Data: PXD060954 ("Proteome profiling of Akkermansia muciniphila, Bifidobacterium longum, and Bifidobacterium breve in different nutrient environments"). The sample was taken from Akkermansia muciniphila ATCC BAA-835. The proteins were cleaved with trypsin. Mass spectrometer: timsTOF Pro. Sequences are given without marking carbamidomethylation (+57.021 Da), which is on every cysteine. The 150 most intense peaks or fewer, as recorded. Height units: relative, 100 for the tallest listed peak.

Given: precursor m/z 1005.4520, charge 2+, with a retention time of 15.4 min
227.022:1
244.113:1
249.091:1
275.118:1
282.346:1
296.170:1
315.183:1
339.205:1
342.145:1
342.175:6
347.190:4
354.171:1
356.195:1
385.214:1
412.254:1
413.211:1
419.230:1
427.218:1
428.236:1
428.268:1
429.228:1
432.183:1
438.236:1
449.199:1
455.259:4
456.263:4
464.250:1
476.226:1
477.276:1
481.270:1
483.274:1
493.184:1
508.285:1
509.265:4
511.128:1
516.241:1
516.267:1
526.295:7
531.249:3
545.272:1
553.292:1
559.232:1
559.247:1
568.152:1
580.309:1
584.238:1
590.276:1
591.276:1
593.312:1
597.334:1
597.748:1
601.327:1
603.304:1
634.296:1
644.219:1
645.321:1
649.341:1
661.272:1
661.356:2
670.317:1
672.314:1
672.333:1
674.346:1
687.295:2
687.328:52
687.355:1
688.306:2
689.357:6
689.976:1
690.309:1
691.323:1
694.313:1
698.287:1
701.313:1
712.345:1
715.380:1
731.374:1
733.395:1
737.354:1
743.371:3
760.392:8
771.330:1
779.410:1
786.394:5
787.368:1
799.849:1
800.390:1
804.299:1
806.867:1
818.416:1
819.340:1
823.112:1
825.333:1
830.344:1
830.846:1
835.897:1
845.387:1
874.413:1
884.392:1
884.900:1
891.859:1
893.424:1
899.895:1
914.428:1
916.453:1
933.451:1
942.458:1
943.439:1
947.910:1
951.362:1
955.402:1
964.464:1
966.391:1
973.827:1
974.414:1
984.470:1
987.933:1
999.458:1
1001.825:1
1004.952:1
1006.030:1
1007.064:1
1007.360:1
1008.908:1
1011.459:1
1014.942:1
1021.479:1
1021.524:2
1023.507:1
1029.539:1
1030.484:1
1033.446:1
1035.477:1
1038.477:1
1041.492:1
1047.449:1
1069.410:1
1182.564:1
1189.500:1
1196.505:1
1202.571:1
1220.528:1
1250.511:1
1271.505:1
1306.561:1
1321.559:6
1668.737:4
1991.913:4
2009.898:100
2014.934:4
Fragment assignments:
y3	347.190
y4	476.226
y6	590.276
y7	687.328
y8	786.394
y10	1033.446
y12	1250.511
y13	1321.559
y13^2+	661.272
y16	1668.737
y17^2+	884.392
b4	342.175
b5	455.259
b6	526.295
b7	689.357
b8	760.392
b5-NH3	438.236
b6-H2O	508.285
b6-NH3	509.265
b7-NH3	672.333
b8-NH3	743.371
b9-NH3	800.390
b13-NH3	1306.561
parent	2009.898
internal-LAYA	419.230
y17^2+ isotope	884.900
Proposed peptide: NAGVLAYAGCCSVPGGEEAK - high
PTMs: only the fixed ones
Chemical formula: C83H132N24O30S2
Theoretical neutral mass: 2008.8983 Da
Intensity explained: 70%
Backbone bonds with an ion: 12 of 19
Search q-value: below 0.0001
Protein: 3-dehydroquinate synthase (Amuc_0671, B2UPX3)
Protein positions: 68-87
Protein's organism: Akkermansia muciniphila
Measured neutral mass: 2008.889 Da
Order taken from the database: N1-G3, G9-C10, C11-S12, E18-K20